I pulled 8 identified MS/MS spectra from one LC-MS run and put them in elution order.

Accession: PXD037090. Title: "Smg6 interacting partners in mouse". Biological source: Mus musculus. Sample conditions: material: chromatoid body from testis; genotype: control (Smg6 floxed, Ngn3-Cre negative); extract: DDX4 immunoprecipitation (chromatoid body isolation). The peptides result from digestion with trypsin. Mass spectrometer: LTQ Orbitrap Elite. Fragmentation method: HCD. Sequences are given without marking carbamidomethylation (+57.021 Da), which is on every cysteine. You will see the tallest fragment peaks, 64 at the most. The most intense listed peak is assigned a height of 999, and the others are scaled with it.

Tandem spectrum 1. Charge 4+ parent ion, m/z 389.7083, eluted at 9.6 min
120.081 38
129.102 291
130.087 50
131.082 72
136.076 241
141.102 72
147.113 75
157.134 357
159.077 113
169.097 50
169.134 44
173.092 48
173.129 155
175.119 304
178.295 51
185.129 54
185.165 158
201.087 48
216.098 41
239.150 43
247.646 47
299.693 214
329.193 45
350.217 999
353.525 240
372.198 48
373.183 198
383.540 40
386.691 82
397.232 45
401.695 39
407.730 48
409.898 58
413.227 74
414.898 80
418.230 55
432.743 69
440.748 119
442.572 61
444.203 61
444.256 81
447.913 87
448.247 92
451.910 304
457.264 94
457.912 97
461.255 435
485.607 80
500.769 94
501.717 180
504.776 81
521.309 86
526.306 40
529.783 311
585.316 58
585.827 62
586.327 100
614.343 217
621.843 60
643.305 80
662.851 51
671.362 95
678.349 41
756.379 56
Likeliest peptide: TVDATGKEVELTHR, probability 90%
Formula: C65H110N20O24
Observed mass: 1554.804 Da
Order not fixed by the main ion series: T1-V2, D3-A4, T5-E8, V9-E10, T12-H13
Peak annotations: 175.12 -> y1; 413.23 -> y3; 526.31 -> y4; 585.32 -> y10++; 678.35 -> y12++; 401.70 -> b8++; 173.13 -> a2

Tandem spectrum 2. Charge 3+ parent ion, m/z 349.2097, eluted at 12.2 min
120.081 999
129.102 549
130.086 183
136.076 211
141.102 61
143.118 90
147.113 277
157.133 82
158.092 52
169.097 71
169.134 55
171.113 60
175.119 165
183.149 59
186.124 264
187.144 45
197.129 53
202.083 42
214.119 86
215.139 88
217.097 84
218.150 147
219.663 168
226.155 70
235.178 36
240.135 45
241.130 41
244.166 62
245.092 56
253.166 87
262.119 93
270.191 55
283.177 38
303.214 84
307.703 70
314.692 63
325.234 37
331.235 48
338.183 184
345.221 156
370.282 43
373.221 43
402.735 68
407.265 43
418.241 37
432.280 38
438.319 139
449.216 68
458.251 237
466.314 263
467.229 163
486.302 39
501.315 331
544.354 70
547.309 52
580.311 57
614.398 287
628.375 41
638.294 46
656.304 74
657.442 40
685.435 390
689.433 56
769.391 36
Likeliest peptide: FNVAITRPK, probability 99%
Formula: C48H80N14O12
Observed mass: 1044.607 Da
Order not fixed by the main ion series: F1-N2, T6-R7
Peak annotations: 147.11 -> y1; 244.17 -> y2; 501.32 -> y4; 614.40 -> y5; 307.70 -> y5++; 685.44 -> y6; 262.12 -> b2; 129.10 -> y1-H2O; 130.09 -> y1-NH3; 226.16 -> y2-H2O; 245.09 -> b2-NH3; 120.08 -> imm F

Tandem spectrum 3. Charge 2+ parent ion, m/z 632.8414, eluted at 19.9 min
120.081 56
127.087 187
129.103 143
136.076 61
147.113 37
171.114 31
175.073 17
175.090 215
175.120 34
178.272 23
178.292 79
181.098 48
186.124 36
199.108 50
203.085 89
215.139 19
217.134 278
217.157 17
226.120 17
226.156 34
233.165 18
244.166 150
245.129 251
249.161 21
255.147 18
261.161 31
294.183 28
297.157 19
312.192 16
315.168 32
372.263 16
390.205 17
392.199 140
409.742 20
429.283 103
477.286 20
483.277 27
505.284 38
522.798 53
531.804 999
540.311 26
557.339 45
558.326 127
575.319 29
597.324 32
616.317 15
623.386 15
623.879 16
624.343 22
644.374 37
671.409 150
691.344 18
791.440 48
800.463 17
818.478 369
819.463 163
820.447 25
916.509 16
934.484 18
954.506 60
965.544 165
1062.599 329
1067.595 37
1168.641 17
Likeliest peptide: AMPFFLEGKPK, probability 99%
Formula: C61H93N13O14S
Observed mass: 1263.668 Da
Order not fixed by the main ion series: none
Peak annotations: 147.11 -> y1; 244.17 -> y2; 372.26 -> y3; 429.28 -> y4; 558.33 -> y5; 671.41 -> y6; 818.48 -> y7; 409.74 -> y7++; 965.54 -> y8; 483.28 -> y8++; 1062.60 -> y9; 531.80 -> y9++; 597.32 -> y10++; 203.09 -> b2; 129.10 -> y1-H2O; 226.16 -> y2-H2O; 540.31 -> y5-H2O; 800.46 -> y7-H2O; 522.80 -> y9-H2O++; 175.09 -> a2; 186.12 -> internal GK; 217.13 -> internal PF-CO; 233.17 -> internal FL-CO; 245.13 -> internal PF; 261.16 -> internal FL; 297.16 -> internal EGK-H2O; 315.17 -> internal EGK; 390.21 -> internal FLE; 392.20 -> internal PFF; 505.28 -> internal PFFL; 691.34 -> internal PFFLEG; 120.08 -> imm F

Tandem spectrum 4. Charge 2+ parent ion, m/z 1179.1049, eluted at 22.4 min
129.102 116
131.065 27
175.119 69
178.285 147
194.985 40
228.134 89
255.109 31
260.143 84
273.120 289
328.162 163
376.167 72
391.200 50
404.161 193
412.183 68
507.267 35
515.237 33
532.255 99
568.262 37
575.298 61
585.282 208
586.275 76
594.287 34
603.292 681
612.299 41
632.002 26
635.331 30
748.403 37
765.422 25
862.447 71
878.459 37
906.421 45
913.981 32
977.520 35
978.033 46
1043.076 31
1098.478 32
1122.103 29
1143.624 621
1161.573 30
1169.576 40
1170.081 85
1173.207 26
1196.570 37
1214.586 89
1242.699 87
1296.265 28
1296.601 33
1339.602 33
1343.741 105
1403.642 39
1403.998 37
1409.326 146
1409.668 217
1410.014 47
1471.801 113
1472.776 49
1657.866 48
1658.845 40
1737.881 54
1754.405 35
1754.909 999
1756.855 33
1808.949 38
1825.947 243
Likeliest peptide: ASNMKAPGEQTVPALNLQNAFR, probability 99%
Formula: C101H165N31O32S
Observed mass: 2356.195 Da
Order not fixed by the main ion series: A1-N3, G8-E9, P13-L15, N19-F21
Peak annotations: 175.12 -> y1; 507.27 -> y4; 635.33 -> y5; 748.40 -> y6; 862.45 -> y7; 1143.62 -> y10; 1242.70 -> y11; 1343.74 -> y12; 1471.80 -> y13; 1657.87 -> y15; 1754.91 -> y16; 1825.95 -> y17; 977.52 -> y18++; 273.12 -> b3; 404.16 -> b4; 532.26 -> b5; 603.29 -> b6; 1214.59 -> b12; 1737.88 -> y16-NH3; 1808.95 -> y17-NH3; 255.11 -> b3-H2O; 585.28 -> b6-H2O; 586.28 -> b6-NH3; 1098.48 -> b11-NH3; 1196.57 -> b12-H2O; 376.17 -> a4; 575.30 -> a6; 1170.08 -> prec-H2O++; 228.13 -> internal LN; 260.14 -> internal MK; 412.18 -> internal PGEQ; 612.30 -> internal PGEQTV

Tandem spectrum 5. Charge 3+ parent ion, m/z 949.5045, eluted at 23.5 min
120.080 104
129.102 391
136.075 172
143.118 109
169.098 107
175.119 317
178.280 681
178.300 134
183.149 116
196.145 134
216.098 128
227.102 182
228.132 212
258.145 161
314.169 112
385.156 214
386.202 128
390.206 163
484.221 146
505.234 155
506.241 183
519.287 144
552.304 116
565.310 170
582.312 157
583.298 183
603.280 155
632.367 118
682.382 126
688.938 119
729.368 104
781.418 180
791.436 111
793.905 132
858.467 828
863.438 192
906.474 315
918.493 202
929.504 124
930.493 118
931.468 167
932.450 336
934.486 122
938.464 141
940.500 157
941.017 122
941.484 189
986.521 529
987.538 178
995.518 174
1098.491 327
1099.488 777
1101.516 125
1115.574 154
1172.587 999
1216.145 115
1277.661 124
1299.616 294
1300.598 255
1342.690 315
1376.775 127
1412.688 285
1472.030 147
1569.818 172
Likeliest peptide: GHKEIINTIDGVGGLGIGEGAPEIVTGSR, probability 90%
Formula: C122H204N36O42
Observed mass: 2845.492 Da
Order not fixed by the main ion series: H2-I5, I6-V12, G13-L15, P22-E23, V25-S28
Peak annotations: 175.12 -> y1; 519.29 -> y5; 632.37 -> y6; 858.47 -> y8; 929.50 -> y9; 986.52 -> y10; 1115.57 -> y11; 1172.59 -> y12; 1342.69 -> y14; 1569.82 -> y17; 930.49 -> y28+++; 565.31 -> b5; 781.42 -> b16++; 228.13 -> internal GGL; 258.15 -> internal VTG

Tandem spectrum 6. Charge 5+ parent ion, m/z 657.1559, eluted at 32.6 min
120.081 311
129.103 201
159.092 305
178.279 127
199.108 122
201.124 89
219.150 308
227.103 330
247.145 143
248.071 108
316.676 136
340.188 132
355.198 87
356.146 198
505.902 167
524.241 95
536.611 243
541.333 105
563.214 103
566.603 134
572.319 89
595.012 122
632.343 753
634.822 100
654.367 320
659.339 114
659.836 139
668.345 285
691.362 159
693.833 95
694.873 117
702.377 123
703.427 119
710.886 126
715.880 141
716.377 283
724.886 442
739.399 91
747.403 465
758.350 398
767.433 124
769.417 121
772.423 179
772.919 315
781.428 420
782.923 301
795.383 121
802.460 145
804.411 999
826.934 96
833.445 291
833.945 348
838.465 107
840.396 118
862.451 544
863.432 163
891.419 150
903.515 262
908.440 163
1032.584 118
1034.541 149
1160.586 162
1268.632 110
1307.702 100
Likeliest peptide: QNNHGMLLKGEILLLPELSFMTGIPEKMK, probability 90%
Formula: C147H245N37O41S3
Observed mass: 3280.743 Da
Order not fixed by the main ion series: Q1-L8, K9-I12, P16-E17, S19-F20, M21-I24, P25-K29
Peak annotations: 632.34 -> y5; 316.68 -> y5++; 1034.54 -> y9; 1268.63 -> y11; 634.82 -> y11++; 691.36 -> y12++; 804.41 -> y14++; 536.61 -> y14+++; 908.44 -> b8; 668.35 -> b12++; 724.89 -> b13++; 781.43 -> b14++; 129.10 -> y1-H2O; 891.42 -> b8-NH3; 659.34 -> b12-H2O++; 659.84 -> b12-NH3++; 715.88 -> b13-H2O++; 716.38 -> b13-NH3++; 772.42 -> b14-H2O++; 772.92 -> b14-NH3++; 199.11 -> internal PE-CO; 201.12 -> internal LS; 227.10 -> internal PE; 340.19 -> internal LPE; 355.20 -> internal PEK; 120.08 -> imm F

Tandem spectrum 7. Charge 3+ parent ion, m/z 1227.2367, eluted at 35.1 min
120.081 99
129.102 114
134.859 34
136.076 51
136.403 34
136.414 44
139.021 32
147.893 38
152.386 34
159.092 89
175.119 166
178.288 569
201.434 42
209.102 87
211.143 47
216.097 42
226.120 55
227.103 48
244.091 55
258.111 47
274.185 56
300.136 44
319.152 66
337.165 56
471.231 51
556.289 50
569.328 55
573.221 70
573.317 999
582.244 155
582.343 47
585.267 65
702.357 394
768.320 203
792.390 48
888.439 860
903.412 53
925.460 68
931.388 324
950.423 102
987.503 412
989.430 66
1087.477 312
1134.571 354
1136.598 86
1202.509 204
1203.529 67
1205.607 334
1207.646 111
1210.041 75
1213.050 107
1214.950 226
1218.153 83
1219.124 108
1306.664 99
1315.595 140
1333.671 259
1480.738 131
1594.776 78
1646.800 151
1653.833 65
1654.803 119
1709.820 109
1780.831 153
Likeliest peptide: HAQGGMWYGVDINNENIADNFQAFVWEPAMVR, probability 99%
Formula: C165H235N45O48S2
Observed mass: 3678.688 Da
Order not fixed by the main ion series: H1-A2, G4-M6, G9-V10, N13-I17, P28-M30
Peak annotations: 175.12 -> y1; 274.19 -> y2; 573.32 -> y5; 702.36 -> y6; 888.44 -> y7; 987.50 -> y8; 1134.57 -> y9; 1205.61 -> y10; 1333.67 -> y11; 1480.74 -> y12; 1594.78 -> y13; 1709.82 -> y14; 1780.83 -> y15; 209.10 -> b2; 337.17 -> b3; 582.24 -> b6; 768.32 -> b7; 931.39 -> b8; 1087.48 -> b10; 1202.51 -> b11; 1315.60 -> b12; 950.42 -> b17++; 556.29 -> y5-NH3; 319.15 -> b3-H2O; 216.10 -> internal NE-CO; 227.10 -> internal EP; 244.09 -> internal NE; 300.14 -> internal PAM; 120.08 -> imm F; 136.08 -> imm Y; 159.09 -> imm W

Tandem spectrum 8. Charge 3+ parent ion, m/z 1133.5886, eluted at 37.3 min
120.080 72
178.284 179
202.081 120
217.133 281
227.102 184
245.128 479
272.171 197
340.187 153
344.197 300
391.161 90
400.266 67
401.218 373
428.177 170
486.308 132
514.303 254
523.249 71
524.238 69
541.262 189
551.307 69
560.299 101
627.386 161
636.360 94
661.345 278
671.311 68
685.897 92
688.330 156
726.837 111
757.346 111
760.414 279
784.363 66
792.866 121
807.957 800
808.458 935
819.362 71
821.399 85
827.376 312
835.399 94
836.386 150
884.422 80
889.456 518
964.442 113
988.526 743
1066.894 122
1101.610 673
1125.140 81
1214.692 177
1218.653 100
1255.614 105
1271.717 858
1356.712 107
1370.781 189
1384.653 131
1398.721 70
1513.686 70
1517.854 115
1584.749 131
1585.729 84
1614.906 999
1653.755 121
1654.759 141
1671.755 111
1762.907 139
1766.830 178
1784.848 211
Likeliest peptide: SNPELFFEKYEEASIPFVGILVEVTCKPR, probability 90%
Formula: C157H240N36O46S
Observed mass: 3397.744 Da
Order not fixed by the main ion series: S1-N2, P3-E4, K9-E11, P28-R29
Peak annotations: 272.17 -> y2; 400.27 -> y3; 560.30 -> y4; 661.35 -> y5; 760.41 -> y6; 889.46 -> y7; 988.53 -> y8; 1101.61 -> y9; 551.31 -> y9++; 1214.69 -> y10; 1271.72 -> y11; 636.36 -> y11++; 1370.78 -> y12; 685.90 -> y12++; 1517.85 -> y13; 1614.91 -> y14; 807.96 -> y14++; 202.08 -> b2; 428.18 -> b4; 541.26 -> b5; 688.33 -> b6; 835.40 -> b7; 964.44 -> b8; 1384.65 -> b11; 1513.69 -> b12; 757.35 -> b12++; 792.87 -> b13++; 1671.76 -> b14; 836.39 -> b14++; 1784.85 -> b15; 523.25 -> b5-H2O; 524.24 -> b5-NH3; 671.31 -> b6-NH3; 1653.76 -> b14-H2O; 827.38 -> b14-H2O++; 1766.83 -> b15-H2O; 217.13 -> internal PF-CO; 227.10 -> internal PE; 245.13 -> internal PF; 340.19 -> internal PEL; 344.20 -> internal PFV; 401.22 -> internal PFVG; 514.30 -> internal PFVGI; 627.39 -> internal PFVGIL; 120.08 -> imm F; 808.46 -> y14++ 13C; 1654.76 -> b14-H2O 13C